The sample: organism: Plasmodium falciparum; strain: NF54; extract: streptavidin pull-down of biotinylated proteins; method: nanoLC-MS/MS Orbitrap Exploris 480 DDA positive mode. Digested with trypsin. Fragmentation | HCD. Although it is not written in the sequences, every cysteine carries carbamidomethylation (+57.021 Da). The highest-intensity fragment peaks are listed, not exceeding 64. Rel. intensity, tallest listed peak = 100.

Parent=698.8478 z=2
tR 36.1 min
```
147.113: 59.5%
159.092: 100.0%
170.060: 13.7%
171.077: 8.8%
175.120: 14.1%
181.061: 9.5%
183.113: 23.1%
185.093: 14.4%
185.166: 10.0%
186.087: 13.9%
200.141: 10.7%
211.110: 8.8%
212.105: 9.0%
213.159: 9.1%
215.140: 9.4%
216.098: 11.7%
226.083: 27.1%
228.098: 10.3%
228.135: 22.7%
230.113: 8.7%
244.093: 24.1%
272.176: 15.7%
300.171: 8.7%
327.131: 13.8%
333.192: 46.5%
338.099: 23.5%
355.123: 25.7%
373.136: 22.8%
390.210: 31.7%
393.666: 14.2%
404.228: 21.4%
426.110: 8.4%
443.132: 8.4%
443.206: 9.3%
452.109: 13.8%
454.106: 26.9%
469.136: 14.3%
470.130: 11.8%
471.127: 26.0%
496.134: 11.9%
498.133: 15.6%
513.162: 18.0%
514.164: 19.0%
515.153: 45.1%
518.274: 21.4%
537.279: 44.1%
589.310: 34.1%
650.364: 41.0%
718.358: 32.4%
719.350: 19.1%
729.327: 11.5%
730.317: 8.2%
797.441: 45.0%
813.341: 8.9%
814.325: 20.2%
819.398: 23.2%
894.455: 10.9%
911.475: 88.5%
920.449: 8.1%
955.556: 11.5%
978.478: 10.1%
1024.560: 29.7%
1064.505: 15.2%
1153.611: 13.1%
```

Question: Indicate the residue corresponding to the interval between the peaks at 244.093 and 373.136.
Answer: The interval measures 129.043 and matches glutamate (E), residue mass 129.043.

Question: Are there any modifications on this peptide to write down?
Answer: None.

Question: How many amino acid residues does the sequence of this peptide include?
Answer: The peptide is 11 residues long.

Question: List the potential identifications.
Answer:
1. ENELNFLFSQR	very high

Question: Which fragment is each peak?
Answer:
- 911.475: y7
- 537.279: y4
- 650.364: y5
- 390.210: y3
- 1024.560: y8
- 226.083: b2-H2O
- 355.123: b3-H2O
- 244.093: b2
- 373.136: b3
- 175.120: y1
- 1153.611: y9
- 216.098: a2
- 729.327: b6-H2O
- 894.455: y7-NH3

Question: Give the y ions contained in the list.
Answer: y1, y3, y4, y5, y7, y8 and y9.